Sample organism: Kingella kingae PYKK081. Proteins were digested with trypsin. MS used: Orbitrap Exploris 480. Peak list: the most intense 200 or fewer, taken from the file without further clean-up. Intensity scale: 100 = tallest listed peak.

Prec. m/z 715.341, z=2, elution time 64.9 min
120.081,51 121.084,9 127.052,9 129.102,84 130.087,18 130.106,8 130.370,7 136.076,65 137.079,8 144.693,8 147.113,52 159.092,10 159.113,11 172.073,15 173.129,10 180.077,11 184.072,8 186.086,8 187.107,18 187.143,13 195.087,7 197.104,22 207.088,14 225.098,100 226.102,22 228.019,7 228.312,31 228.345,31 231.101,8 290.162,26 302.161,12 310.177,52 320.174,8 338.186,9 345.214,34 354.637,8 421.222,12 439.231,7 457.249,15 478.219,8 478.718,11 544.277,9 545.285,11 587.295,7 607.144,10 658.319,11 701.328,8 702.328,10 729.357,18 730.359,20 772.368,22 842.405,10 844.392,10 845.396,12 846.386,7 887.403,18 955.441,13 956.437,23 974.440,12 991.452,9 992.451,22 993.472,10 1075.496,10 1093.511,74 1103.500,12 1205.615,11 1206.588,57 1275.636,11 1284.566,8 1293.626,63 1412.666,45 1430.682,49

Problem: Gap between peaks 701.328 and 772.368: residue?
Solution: gap=71.040; residue=alanine (A); residue mass=71.037

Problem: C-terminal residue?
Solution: Lysine [K].

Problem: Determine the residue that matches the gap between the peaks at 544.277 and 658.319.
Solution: The observed gap, 114.042, agrees with the residue mass of asparagine (N), 114.043.

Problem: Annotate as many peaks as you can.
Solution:
147.113 y1
310.177 y2
457.249 y3
544.277 y4
658.319 y5
729.357 y6
844.392 y7
991.452 y8
225.098 b2
338.186 b3
439.231 b4
701.328 b6
772.368 b7
129.102 y1-H2O
130.087 y1-NH3
207.088 b2-H2O
320.174 b3-H2O
421.222 b4-H2O
478.219 b9-H2O^2
197.104 a2
120.081 Imm-F
136.076 Imm-Y
121.084 Imm-F isotope
130.106 y1-H2O isotope
137.079 Imm-Y isotope
226.102 b2 isotope

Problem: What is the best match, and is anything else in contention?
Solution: HSLTFDANSFYK, secure

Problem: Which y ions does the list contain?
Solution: y1, y2, y3, y4, y5, y6, y7 and y8.

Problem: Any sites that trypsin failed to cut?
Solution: Zero missed sites.